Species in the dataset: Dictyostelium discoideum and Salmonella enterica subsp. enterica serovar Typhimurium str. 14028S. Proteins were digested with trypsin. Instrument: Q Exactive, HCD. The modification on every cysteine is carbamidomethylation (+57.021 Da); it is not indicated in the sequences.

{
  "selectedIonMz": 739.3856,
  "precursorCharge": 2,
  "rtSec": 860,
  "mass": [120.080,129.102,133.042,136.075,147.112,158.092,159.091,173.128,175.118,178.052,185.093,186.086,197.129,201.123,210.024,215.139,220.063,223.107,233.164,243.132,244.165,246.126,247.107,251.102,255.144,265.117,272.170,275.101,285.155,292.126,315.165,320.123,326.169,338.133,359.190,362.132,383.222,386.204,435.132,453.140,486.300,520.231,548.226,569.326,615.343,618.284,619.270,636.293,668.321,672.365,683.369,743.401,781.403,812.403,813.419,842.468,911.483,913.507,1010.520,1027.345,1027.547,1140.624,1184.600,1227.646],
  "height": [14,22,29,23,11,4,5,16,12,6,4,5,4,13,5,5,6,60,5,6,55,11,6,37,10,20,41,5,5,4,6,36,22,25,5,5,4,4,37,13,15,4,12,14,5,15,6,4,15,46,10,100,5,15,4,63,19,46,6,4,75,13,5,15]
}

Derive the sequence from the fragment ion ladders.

In neutral form, the 2+ precursor at m/z 739.3856 has a mass of 1476.757 Da.

y series (read from the C-terminus; start 19.018, water plus a proton):
y1 175.118: +156.100 = R
y2 272.170: +97.052 = P
y4 486.300: +214.130 = a gap, perhaps L/I + T
y5 615.343: +129.043 = perhaps E
y6 672.365: +57.022 = G
y7 743.401: +71.036 = A
y8 842.468: +99.067 = V
y9 913.507: +71.039 = A
y10 1027.547: +114.040 = N
y11 1140.624: +113.077 = L/I
Step from the last y ion to MH+: 337.14 = an unread stretch

b series, read from the N-terminus, beginning at a proton (1.007):
b2 251.102: +250.095 = a gap, perhaps S + Y
b3 338.133: +87.031 = S
b ion 636.293: +298.160 = an unread stretch

These singly charged ions give only part of the sequence: <gap 250.095>SLNAVAG<gap 129.043><gap 214.130>PR. Mass does not tell L from I, so L stands for either.

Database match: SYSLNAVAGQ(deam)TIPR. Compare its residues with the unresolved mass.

250.095: SY, 250.095 by calculation
129.043: Q(deam), 129.043 by calculation
214.130: TI, 214.132 by calculation
Peptide mass: 1476.757 Da (calculated).

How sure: firm
Fragment ions: {"immonium Y": 136.075, "y1-NH3": 158.092, "int. SL-CO": 173.128, "y1": 175.118, "int. NA": 186.086, "int. TI-H2O": 197.129, "int. SL": 201.123, "int. TI": 215.139, "a2": 223.107, "b2": 251.102, "y2-NH3": 255.144, "y2": 272.170, "int. NAV": 285.155, "int. SLN": 315.165, "b3-H2O": 320.123, "b3": 338.133, "int. SLNA": 386.204, "y4": 486.300, "y5": 615.343, "b6-H2O": 618.284, "b6-NH3": 619.270, "b6": 636.293, "y6": 672.365, "y7": 743.401, "y8": 842.468, "y9": 913.507, "y10-NH3": 1010.520, "y10": 1027.547, "y11": 1140.624}